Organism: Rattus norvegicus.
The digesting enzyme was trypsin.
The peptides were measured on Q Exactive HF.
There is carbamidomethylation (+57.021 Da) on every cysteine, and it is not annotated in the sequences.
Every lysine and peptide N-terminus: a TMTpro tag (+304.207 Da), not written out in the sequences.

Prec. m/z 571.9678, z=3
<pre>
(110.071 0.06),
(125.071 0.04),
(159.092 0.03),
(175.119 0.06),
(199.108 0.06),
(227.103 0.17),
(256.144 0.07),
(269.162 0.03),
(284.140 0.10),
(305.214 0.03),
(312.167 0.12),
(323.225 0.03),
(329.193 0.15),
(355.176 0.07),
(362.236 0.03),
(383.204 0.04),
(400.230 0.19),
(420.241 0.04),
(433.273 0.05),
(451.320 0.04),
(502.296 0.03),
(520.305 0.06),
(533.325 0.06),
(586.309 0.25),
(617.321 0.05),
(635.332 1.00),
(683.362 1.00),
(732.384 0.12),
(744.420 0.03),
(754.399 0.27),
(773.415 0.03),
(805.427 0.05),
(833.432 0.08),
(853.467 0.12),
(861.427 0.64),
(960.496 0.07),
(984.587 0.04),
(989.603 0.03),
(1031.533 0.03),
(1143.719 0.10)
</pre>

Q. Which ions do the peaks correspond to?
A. {"y6": 683.362, "b4": 635.332, "b6": 861.427, "y7": 754.399, "y5": 586.309, "y4": 400.230, "PE internal": 227.103, "y3": 329.193, "y8": 853.467, "y3-NH3": 312.167, "b5": 732.384, "PW internal": 284.140, "a6": 833.432, "PW-CO internal": 256.144, "APW internal": 355.176, "b7": 960.496, "b3": 520.305, "y1": 175.119, "PE-CO internal": 199.108, "b2": 433.273, "b4-H2O": 617.321, "y4-NH3": 383.204, "b1": 362.236, "b3-H2O": 502.296, "imm. W": 159.092, "cleaved tag": 305.214, "b8": 1031.533}

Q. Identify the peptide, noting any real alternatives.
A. GASDPEVAPWAPGR
Confidence: almost certain

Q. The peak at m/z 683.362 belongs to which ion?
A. That's y6 at m/z 683.362, in other words the last 6 residues (PWAPGR), charge 1+.

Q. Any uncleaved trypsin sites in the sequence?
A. The peptide contains none.

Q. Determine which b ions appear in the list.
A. b1, b2, b3, b4, b5, b6, b7 and b8.